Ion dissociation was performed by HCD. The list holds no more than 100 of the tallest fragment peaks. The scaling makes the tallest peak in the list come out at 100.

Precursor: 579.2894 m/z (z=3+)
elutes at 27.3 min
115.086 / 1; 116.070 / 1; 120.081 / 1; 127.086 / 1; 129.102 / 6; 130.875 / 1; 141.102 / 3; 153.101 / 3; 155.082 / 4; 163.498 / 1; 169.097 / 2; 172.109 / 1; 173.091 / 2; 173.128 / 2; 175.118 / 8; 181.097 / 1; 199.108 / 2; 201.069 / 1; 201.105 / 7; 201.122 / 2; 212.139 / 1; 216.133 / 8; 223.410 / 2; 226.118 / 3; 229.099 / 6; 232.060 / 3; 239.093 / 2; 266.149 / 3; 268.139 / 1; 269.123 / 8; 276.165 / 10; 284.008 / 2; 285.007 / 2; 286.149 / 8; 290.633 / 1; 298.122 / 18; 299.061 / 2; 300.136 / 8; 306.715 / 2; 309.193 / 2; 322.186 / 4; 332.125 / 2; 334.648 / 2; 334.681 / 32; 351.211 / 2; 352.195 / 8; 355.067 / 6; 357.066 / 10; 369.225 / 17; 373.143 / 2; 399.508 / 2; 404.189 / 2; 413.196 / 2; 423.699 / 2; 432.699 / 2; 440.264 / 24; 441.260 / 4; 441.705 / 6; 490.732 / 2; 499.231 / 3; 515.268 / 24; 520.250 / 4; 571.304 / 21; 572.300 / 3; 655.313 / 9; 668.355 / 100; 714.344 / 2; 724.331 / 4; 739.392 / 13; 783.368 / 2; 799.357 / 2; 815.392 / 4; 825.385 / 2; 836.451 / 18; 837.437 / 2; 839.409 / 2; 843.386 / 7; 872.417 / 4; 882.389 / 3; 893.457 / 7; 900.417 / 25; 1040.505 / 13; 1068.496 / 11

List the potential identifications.
ERPGTNSTGPAPMAPPR - 0.99

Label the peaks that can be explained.
668.355  y6
334.681  y6++
900.417  b9
440.264  y4
571.304  y5
836.451  y8
369.225  y3
739.392  y7
1040.505  a11
1068.496  b11
655.313  b6
175.118  y1
300.136  internal APM
269.123  b2-NH3
352.195  y3-NH3
286.149  b2
201.105  internal PM-CO
893.457  y9
843.386  b8
229.099  internal PM
441.705  b9-H2O++
724.331  b7-H2O
155.082  internal PG
872.417  a9
882.389  b9-H2O
226.118  internal GPA
266.149  internal PAP
141.102  internal PA-CO
499.231  b10++
825.385  b8-H2O
169.097  internal PA
413.196  b8-H2O++
490.732  b10-NH3++
268.139  b2-H2O
127.086  internal PG-CO

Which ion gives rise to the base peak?
That's y6 at m/z 668.355, in other words the last 6 residues (PMAPPR), charge 1+.

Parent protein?
Transcription intermediary factor 1-beta (TRIM28, Q13263), residues 411 to 427.